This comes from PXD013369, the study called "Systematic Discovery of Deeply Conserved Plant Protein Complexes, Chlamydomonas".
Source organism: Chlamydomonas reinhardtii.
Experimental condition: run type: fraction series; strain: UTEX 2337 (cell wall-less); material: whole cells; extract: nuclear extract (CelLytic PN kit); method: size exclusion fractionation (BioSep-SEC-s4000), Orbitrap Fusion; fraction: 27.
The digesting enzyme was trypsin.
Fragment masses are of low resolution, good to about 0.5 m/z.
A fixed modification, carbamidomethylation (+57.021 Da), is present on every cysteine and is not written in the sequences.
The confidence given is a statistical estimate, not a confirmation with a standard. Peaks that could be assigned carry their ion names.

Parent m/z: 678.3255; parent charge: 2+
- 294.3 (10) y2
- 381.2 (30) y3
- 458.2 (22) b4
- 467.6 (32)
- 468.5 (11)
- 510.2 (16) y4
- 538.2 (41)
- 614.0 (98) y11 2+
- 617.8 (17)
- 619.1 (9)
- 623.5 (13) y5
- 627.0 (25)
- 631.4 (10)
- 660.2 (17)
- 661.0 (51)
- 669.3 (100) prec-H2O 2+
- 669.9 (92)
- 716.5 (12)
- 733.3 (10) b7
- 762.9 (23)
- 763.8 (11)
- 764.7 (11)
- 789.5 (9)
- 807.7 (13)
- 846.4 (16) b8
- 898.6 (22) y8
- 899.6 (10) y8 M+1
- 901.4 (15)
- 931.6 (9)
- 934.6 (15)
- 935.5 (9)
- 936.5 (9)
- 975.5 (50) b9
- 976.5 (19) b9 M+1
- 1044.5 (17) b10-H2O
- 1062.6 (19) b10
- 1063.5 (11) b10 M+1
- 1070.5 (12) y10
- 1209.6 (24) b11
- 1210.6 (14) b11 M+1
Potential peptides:
  ERGDSSTLESFK [very high]
Mods: none
Monoisotopic mass: 1354.6365 Da
Precursor error: -0.0 ppm
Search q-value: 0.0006
From protein: Uncharacterized protein (CHLRE_06g251400v5, A8HYN3)
Observed mass: 1354.636 Da
Order not fixed by the main ion series: G3-D4, S5-T7